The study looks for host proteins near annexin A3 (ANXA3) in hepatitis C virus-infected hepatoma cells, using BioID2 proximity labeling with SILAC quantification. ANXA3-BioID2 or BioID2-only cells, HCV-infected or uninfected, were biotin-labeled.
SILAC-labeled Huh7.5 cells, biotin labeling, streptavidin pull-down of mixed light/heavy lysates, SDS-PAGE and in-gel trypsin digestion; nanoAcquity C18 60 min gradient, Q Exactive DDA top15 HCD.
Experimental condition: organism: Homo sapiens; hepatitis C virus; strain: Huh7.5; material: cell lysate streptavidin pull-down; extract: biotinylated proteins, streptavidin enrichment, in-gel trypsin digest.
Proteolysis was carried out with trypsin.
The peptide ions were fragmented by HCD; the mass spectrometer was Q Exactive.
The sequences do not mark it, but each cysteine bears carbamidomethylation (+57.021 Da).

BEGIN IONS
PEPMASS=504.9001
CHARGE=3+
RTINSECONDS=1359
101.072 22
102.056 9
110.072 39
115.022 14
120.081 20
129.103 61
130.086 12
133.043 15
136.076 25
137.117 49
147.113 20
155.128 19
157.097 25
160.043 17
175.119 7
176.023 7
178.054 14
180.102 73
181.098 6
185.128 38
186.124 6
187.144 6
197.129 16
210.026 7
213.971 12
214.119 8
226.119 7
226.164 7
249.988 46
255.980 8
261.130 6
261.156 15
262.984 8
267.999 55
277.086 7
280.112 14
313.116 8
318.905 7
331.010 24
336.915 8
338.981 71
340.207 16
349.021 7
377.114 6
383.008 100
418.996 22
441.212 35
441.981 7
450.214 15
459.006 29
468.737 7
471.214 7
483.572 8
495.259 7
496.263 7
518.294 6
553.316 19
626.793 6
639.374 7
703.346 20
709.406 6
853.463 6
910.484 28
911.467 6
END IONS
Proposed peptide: not identified
Neutral mass: 1511.678 Da